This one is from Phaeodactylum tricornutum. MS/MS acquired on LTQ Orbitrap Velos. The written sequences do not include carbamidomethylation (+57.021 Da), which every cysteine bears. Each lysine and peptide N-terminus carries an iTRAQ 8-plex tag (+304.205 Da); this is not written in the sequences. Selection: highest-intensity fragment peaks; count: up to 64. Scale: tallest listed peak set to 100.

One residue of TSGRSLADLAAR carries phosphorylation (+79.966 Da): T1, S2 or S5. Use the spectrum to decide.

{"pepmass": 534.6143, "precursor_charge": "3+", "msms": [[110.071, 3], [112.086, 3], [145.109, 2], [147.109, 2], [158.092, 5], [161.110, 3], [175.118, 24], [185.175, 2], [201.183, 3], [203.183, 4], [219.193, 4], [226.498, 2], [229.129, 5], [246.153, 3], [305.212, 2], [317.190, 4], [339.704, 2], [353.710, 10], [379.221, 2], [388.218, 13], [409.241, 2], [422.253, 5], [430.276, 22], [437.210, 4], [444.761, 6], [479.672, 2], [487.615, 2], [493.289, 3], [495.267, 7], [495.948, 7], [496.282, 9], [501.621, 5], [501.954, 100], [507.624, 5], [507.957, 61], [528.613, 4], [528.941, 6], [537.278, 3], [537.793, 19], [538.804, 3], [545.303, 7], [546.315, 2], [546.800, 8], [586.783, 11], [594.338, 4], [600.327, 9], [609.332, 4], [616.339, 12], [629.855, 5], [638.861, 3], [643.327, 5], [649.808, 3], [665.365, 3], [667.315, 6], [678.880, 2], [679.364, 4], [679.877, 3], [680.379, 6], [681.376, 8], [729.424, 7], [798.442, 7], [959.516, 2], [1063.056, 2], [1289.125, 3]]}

S5, not S2, is consistent with b4^2 at 353.710 and b2 at 493.289. Take b4^2 at 353.710 and b2 at 493.289: this evidence fits S5 and not T1. The site of modification is S5; the peptide is TSGRS[+79.9663]LADLAAR.

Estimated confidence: 0.99
Assigned peaks: 501.954 (parent-H3PO4^3); 175.118 (y1); 430.276 (y4); 537.793 (b8-H3PO4^2); 388.218 (b5-H3PO4^2); 616.339 (y6); 586.783 (b8^2); 353.710 (b4^2); 729.424 (y7); 798.442 (y8-H3PO4); 545.303 (y5); 528.941 (parent-NH3^3); 444.761 (b6-H3PO4^2); 629.855 (b10-H3PO4^2); 158.092 (y1-NH3); 229.129 (y2-NH3); 643.327 (b9^2); 594.338 (b9-H3PO4^2); 317.190 (y3); 437.210 (b5^2); 528.613 (parent-H2O^3); 493.289 (b2); 246.153 (y2); 112.086 (imm(R-NH3)); 305.212 (cleaved tag); 546.315 (y5 isotope)